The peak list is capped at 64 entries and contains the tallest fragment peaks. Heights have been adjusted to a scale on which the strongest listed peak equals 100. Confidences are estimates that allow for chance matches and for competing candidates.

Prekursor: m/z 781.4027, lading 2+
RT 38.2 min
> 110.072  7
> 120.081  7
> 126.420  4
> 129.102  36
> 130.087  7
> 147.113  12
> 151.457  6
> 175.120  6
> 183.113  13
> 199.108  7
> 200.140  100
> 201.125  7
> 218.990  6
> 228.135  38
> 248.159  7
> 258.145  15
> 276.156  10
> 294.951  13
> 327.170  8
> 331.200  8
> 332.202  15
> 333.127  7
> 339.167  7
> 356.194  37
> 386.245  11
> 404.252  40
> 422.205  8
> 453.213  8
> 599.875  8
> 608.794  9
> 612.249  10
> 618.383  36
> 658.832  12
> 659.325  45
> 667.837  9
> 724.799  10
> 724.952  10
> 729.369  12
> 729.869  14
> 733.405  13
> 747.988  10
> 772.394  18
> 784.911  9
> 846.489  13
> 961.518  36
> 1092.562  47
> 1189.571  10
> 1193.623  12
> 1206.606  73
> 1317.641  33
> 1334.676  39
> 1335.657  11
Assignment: NLQNMDLDTIKEK
ID confidence: confident
Elemental formula: C65H112N18O24S
Precursor mass error: +5.8 ppm
Share of listed intensity explained: 73%
Protein match: Complexin-4 (CPLX4, Q7Z7G2)
Residues: 129-141
Peak assignments: 129.102 y1-H2O, 130.087 y1-NH3, 147.113 y1, 200.140 a2, 228.135 b2, 258.145 y2-H2O, 276.156 y2, 339.167 b3-NH3, 356.194 b3, 404.252 y3, 453.213 b4-NH3, 618.383 y5, 658.832 y11-H2O(2+), 659.325 y11-NH3(2+), 667.837 y11(2+), 733.405 y6, 772.394 precursor-H2O(2+), 846.489 y7, 961.518 y8, 1092.562 y9, 1189.571 y10-NH3, 1206.606 y10, 1317.641 y11-NH3, 1334.676 y11

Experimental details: Sample: Homo sapiens. Tandem mass spectra were obtained by HCD.